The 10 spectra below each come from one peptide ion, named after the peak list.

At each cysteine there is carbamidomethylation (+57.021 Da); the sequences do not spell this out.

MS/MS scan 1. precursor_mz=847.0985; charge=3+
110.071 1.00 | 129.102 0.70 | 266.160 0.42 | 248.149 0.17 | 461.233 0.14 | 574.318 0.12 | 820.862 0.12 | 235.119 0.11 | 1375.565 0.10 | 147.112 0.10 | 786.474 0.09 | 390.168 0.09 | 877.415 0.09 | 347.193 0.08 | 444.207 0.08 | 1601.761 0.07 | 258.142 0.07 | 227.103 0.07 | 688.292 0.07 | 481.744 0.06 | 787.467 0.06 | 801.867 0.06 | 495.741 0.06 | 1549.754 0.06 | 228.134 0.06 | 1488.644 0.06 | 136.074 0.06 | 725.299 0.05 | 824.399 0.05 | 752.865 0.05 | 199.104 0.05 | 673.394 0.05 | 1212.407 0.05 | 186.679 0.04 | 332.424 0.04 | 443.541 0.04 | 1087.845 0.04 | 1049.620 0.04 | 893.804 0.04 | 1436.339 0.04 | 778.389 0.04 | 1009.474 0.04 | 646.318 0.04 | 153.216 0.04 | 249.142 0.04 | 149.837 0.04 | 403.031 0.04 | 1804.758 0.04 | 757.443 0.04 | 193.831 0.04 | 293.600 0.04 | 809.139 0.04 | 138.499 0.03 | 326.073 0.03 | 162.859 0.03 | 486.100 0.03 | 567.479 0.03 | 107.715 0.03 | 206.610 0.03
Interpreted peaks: 147.11 y1 | 347.19 y3 | 461.23 y4 | 574.32 y5 | 673.39 y6 | 786.47 y7 | 266.16 b2 | 495.74 b8^2 | 820.86 b14^2 | 877.42 b15^2 | 129.10 y1-H2O | 258.14 y2-H2O | 444.21 y4-NH3 | 248.15 b2-H2O | 227.10 internal PE | 228.13 internal IN | 235.12 internal PH | 110.07 imm H | 136.07 imm Y
Best candidate: HKPEYTPHVDTGDYIIVINAEK (90%)
Residues the ladder does not order: H1-K2, P3-H8, V9-Y14, A20-E21

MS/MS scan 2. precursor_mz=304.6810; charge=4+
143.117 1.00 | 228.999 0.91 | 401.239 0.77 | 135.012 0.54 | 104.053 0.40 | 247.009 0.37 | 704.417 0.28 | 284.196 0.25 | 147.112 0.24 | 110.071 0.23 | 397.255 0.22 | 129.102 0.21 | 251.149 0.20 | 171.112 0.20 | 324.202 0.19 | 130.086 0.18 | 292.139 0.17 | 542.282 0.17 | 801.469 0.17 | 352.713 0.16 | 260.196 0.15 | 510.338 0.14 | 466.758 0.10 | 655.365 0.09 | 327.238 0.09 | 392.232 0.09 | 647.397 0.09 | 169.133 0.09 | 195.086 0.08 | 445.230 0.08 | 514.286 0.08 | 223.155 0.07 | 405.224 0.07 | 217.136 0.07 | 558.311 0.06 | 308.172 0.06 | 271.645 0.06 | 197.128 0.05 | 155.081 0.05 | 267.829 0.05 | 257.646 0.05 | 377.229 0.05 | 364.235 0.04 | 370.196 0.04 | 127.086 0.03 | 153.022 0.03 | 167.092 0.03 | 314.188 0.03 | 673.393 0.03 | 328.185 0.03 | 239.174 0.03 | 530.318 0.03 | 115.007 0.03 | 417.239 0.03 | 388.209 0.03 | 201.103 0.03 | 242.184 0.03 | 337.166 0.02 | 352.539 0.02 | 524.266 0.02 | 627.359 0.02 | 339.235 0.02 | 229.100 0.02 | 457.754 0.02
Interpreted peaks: 147.11 y1 | 260.20 y2 | 397.26 y3 | 510.34 y4 | 647.40 y5 | 324.20 y5^2 | 704.42 y6 | 352.71 y6^2 | 801.47 y7 | 401.24 y7^2 | 267.83 y7^3 | 466.76 y8^2 | 171.11 b2 | 284.20 b3 | 129.10 y1-H2O | 130.09 y1-NH3 | 242.18 y2-H2O | 143.12 a2 | 127.09 internal PG-CO | 155.08 internal PG | 167.09 internal GH-CO | 195.09 internal GH | 201.10 internal MP-CO | 223.16 internal HI-CO | 229.10 internal MP | 251.15 internal HI | 292.14 internal PGH | 308.17 internal GHI | 364.24 internal IHL | 388.21 internal HIH | 405.22 internal PGHI | 445.23 internal GHIH | 542.28 internal PGHIH | 655.37 internal PGHIHL | 104.05 imm M | 110.07 imm H
Best candidate: IGIMPGHIHLK (99%)
Residues the ladder does not order: I1-G2

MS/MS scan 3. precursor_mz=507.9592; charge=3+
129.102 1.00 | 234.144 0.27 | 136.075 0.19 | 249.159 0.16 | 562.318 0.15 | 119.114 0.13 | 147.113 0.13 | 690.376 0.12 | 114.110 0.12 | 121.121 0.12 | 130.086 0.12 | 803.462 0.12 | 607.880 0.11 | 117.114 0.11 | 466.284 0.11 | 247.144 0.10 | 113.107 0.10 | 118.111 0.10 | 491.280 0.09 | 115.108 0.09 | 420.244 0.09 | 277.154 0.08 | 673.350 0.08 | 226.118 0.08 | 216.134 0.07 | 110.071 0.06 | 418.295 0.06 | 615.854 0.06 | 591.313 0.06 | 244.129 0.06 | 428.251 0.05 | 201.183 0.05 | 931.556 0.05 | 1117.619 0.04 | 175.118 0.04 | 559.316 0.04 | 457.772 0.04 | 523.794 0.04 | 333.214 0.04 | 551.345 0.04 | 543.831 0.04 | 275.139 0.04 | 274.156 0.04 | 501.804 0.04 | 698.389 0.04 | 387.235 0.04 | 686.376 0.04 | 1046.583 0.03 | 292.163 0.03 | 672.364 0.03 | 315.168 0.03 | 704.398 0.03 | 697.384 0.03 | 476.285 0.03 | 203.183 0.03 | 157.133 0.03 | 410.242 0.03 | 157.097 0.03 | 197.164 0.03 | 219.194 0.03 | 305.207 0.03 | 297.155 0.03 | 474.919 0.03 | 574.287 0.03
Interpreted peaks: 147.11 y1 | 234.14 y2 | 333.21 y3 | 420.24 y4 | 491.28 y5 | 562.32 y6 | 690.38 y7 | 803.46 y8 | 931.56 y9 | 466.28 y9^2 | 1046.58 y10 | 523.79 y10^2 | 1117.62 y11 | 559.32 y11^2 | 615.85 y12^2 | 697.38 y13^2 | 292.16 b2 | 476.29 b4 | 591.31 b5 | 129.10 y1-H2O | 130.09 y1-NH3 | 216.13 y2-H2O | 672.36 y7-H2O | 673.35 y7-NH3 | 457.77 y9-NH3^2 | 274.16 b2-H2O | 275.14 b2-NH3 | 387.24 b3-H2O | 574.29 b5-NH3 | 244.13 internal DK | 249.16 internal YL-CO | 277.15 internal YL | 315.17 internal ADK | 428.25 internal LADK | 136.08 imm Y
Best candidate: KYLADKLQAASVSK (99%)
Residues the ladder does not order: none

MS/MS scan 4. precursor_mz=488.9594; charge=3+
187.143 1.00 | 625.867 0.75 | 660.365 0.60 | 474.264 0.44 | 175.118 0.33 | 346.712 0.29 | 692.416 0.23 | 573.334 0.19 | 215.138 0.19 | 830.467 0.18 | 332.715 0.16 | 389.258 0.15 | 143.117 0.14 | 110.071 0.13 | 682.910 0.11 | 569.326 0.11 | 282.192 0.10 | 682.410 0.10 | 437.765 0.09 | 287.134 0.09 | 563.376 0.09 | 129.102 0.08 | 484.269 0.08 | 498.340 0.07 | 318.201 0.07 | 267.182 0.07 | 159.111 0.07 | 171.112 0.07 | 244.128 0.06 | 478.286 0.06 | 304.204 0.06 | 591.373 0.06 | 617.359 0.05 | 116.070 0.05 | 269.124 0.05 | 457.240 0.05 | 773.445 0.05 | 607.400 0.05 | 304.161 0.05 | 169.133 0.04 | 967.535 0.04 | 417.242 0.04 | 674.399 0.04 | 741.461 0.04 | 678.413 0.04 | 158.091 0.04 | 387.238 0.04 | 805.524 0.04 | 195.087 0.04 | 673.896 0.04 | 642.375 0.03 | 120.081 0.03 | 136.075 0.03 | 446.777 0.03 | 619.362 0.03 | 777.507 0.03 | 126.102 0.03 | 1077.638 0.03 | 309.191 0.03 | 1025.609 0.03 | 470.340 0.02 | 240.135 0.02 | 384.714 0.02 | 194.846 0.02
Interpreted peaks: 175.12 y1 | 304.16 y2 | 417.24 y3 | 474.26 y4 | 573.33 y5 | 660.37 y6 | 773.45 y7 | 830.47 y8 | 967.54 y9 | 484.27 y9^2 | 569.33 y10^2 | 625.87 y11^2 | 682.41 y12^2 | 215.14 b2 | 318.20 b5^2 | 692.42 b6 | 346.71 b6^2 | 158.09 y1-NH3 | 287.13 y2-NH3 | 457.24 y4-NH3 | 617.36 y11-NH3^2 | 673.90 y12-NH3^2 | 309.19 b5-H2O^2 | 674.40 b6-H2O | 437.77 b8-H2O^2 | 187.14 a2 | 171.11 internal GI | 195.09 internal HG | 244.13 internal SVG | 110.07 imm H | 143.12 imm K(ac) | 682.91 y12^2 M+1
Best candidate: TLLK(+42.01)HGISVGIER (90%)
Residues the ladder does not order: none

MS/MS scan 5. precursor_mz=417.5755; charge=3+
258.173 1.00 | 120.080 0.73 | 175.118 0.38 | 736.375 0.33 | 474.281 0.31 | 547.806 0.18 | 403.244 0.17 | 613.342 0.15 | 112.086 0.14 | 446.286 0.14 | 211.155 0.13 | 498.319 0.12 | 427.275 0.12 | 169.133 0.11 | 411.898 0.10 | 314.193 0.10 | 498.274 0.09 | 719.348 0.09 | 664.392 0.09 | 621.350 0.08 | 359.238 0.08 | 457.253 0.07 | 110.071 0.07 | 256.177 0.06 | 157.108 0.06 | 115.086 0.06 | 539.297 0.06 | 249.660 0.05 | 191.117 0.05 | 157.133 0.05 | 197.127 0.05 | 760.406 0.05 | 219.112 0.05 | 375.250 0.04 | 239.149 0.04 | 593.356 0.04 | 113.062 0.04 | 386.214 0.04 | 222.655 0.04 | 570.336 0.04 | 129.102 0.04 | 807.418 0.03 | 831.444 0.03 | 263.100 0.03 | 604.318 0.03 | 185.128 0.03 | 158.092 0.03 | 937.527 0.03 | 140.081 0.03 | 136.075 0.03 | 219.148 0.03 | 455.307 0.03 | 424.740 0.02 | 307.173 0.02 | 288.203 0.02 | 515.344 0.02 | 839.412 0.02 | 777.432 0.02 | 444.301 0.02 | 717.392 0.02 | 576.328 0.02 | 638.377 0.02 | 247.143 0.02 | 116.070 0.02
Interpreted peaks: 175.12 y1 | 444.30 y3 | 222.66 y3^2 | 515.34 y4 | 258.17 y4^2 | 777.43 y6 | 424.74 y7^2 | 498.27 y8^2 | 547.81 y9^2 | 256.18 b2 | 403.24 b3 | 474.28 b4 | 621.35 b5 | 736.38 b6 | 807.42 b7 | 157.11 y1-H2O | 158.09 y1-NH3 | 314.19 y2-NH3 | 427.28 y3-NH3 | 498.32 y4-NH3 | 249.66 y4-NH3^2 | 613.34 y5-NH3 | 307.17 y5-NH3^2 | 760.41 y6-NH3 | 831.44 y7-NH3 | 539.30 y9-NH3^2 | 239.15 b2-NH3 | 120.08 b2-NH3^2 | 386.21 b3-NH3 | 457.25 b4-NH3 | 604.32 b5-NH3 | 719.35 b6-NH3 | 375.25 a3 | 446.29 a4 | 593.36 a5 | 411.90 p-NH3^3 | 157.13 internal AL-CO | 185.13 internal AL | 191.12 internal FA-CO | 219.11 internal FA | 219.15 internal VF-CO | 247.14 internal VF | 263.10 internal FD | 112.09 imm R-NH3
Best candidate: RVFAFDALRR (99%)
Residues the ladder does not order: L8-R9

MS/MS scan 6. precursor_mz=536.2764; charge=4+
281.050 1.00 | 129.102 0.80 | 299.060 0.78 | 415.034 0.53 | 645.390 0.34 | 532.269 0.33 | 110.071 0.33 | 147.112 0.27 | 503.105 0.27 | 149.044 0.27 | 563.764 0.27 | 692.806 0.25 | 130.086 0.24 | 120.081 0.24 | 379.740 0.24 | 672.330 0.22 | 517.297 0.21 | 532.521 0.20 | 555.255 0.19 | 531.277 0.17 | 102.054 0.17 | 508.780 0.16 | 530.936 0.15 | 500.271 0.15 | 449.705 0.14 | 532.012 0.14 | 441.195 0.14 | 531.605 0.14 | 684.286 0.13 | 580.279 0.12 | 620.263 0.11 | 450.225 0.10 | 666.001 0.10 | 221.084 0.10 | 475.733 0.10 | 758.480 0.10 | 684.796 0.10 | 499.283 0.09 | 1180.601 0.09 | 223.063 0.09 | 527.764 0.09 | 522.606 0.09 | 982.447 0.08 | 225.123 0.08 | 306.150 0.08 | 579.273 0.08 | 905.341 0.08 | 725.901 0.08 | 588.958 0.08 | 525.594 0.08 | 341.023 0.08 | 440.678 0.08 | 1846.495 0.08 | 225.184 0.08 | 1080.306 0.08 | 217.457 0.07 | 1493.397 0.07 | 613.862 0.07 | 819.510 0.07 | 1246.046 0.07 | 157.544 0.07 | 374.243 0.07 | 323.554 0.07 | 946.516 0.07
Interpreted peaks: 147.11 y1 | 517.30 y4 | 645.39 y5 | 758.48 y6 | 379.74 y6^2 | 508.78 y8^2 | 449.71 b7^2 | 563.76 b9^2 | 692.81 b11^2 | 666.00 b16^3 | 129.10 y1-H2O | 130.09 y1-NH3 | 499.28 y4-H2O | 500.27 y4-NH3 | 441.20 b7-NH3^2 | 555.26 b9-NH3^2 | 684.29 b11-NH3^2 | 532.01 p-NH3^4 | 102.05 imm E | 110.07 imm H | 120.08 imm F
Best candidate: KFNEHNQLDEEIKQLEK (90%)
Residues the ladder does not order: K1-Q7, L8-D9, Q14-E16

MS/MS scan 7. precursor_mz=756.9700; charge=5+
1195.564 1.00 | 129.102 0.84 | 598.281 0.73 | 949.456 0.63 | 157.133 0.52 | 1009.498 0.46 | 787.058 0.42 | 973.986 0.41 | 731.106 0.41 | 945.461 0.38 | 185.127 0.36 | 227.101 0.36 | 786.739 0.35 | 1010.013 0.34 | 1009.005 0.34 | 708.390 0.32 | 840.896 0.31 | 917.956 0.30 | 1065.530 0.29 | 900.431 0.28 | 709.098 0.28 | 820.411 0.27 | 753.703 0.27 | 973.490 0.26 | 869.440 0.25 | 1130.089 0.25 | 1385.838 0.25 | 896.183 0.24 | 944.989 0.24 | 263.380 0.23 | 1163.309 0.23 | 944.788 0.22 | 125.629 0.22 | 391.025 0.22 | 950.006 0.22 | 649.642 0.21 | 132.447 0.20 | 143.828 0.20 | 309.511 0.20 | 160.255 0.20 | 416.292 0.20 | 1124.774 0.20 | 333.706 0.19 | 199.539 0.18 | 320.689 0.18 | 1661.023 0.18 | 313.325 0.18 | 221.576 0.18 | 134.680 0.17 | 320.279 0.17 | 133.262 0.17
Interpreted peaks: 1195.56 y10 | 598.28 y10^2 | 973.49 y18^2 | 1009.01 y19^2 | 1065.53 y20^2 | 753.70 y21^3 | 786.74 y22^3 | 820.41 y23^3 | 869.44 y24^3 | 944.79 y26^3 | 185.13 b2 | 949.46 b8 | 129.10 y1-H2O | 157.13 a2 | 973.99 y18^2 M+1 | 1009.50 y19^2 M+1
Best candidate: LANYMNKNPEFTVEIAGHASNVGKPEYNMVLSDK (90%)
Residues the ladder does not order: L1-A2, N3-N8, P9-E10, G17-K24, P25-K34

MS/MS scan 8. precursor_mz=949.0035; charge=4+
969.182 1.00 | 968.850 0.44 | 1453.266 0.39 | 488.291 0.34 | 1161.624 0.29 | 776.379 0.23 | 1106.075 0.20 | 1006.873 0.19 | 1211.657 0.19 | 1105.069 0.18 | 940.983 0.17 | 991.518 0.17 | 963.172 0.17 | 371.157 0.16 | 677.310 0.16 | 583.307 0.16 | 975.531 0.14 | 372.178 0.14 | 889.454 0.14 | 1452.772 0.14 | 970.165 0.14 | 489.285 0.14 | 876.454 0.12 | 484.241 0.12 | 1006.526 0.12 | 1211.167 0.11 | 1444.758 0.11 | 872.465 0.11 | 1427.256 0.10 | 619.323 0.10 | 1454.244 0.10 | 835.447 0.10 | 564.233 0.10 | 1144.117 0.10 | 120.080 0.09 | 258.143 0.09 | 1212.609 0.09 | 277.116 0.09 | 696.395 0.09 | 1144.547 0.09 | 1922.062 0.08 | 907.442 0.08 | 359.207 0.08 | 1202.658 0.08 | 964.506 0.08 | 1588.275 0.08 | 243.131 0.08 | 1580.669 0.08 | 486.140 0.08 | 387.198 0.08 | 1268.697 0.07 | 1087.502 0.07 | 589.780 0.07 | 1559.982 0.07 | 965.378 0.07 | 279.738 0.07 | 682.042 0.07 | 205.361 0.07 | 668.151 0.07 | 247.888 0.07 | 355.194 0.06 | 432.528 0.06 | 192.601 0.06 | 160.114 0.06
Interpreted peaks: 488.29 y4 | 619.32 y5 | 876.45 y8 | 975.53 y9 | 940.98 y17^2 | 991.52 y18^2 | 1105.07 y20^2 | 1161.62 y21^2 | 1211.17 y22^2 | 1452.77 y27^2 | 968.85 y27^3 | 1006.53 y28^3 | 258.14 b3 | 776.38 b7 | 889.45 b8 | 1202.66 y22-NH3^2 | 387.20 b4-H2O | 371.16 internal PSAD | 484.24 internal PSADL | 583.31 internal PSADLV | 120.08 imm F | 969.18 y27^3 M+1 | 1453.27 y27^2 M+1
Best candidate: VGTFEELIPSADLVLNLTPDKQHSNVVSAVMPLMK (90%)
Residues the ladder does not order: V1-T3, F4-L7, P9-L13, N16-L17, P19-V26, S28-V30, P32-K35

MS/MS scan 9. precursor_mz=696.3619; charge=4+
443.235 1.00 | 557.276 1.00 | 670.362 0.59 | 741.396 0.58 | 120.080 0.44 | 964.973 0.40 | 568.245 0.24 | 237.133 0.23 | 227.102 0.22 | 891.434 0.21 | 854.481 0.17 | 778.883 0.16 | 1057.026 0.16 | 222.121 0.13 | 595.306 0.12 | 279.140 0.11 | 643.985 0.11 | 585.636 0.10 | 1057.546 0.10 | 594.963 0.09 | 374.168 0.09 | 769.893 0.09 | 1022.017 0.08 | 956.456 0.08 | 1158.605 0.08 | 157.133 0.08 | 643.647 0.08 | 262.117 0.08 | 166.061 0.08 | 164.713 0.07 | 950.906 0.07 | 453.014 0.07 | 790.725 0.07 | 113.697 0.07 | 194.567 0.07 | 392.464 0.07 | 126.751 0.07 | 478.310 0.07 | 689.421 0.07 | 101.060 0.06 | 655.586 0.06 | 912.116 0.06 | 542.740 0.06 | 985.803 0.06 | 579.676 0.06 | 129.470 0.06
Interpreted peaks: 443.24 y4 | 222.12 y4^2 | 557.28 y5 | 279.14 y5^2 | 670.36 y6 | 741.40 y7 | 854.48 y8 | 1022.02 y18^2 | 237.13 b2 | 478.31 b4 | 891.43 b15^2 | 964.97 b16^2 | 643.65 b16^3 | 1057.03 b18^2 | 769.89 b13-NH3^2 | 956.46 b16-NH3^2 | 227.10 internal PE | 374.17 internal PEF | 120.08 imm F | 643.99 b16^3 M+1
Best candidate: VHKLDFSTNEQKQPEFLAINPNGR (90%)
Residues the ladder does not order: V1-H2, K3-L4, D5-F6, S7-E15, P21-R24

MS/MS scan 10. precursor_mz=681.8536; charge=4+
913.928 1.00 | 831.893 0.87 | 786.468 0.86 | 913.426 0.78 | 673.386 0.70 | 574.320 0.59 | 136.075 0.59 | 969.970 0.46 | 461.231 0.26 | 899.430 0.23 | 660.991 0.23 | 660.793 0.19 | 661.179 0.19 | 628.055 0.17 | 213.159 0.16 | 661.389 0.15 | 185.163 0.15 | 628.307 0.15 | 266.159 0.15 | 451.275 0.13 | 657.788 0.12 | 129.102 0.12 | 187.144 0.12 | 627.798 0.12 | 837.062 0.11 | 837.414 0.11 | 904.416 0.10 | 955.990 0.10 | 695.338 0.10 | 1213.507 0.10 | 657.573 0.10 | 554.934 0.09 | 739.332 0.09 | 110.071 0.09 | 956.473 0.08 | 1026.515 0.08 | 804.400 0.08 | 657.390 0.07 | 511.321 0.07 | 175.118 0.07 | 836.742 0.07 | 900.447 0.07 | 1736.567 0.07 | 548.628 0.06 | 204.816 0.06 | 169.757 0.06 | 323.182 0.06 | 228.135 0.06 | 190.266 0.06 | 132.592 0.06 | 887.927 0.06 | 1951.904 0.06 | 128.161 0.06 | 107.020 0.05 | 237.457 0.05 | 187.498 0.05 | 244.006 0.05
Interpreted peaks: 461.23 y4 | 574.32 y5 | 673.39 y6 | 786.47 y7 | 323.18 b3 | 451.28 b4 | 695.34 b12^2 | 831.89 b15^2 | 554.93 b15^3 | 913.43 b16^2 | 969.97 b17^2 | 1026.52 b18^2 | 129.10 y1-H2O | 266.16 b5-NH3^2 | 904.42 b16-H2O^2 | 185.16 internal IV-CO | 213.16 internal IV | 228.14 internal IN | 110.07 imm H | 136.08 imm Y | 913.93 b16^2 M+1
Best candidate: GKHKPEYTPHVDTGDYIIVINAEK (90%)
Residues the ladder does not order: G1-H3, P5-D12, T13-D15, N21-K24

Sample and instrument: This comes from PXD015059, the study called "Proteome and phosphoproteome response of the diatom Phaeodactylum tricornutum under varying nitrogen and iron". The diatom Phaeodactylum tricornutum was grown under varying iron levels over a diel cycle, or under short-term nitrogen changes with different nitrogen sources. The proteome and phosphoproteome were profiled with iTRAQ labelling to find phosphorylation changes tied to nutrient status. Experimental condition: organism: Phaeodactylum tricornutum; material: cells. The protein sample was treated with trypsin for digestion. Source instrument: LTQ Orbitrap Velos.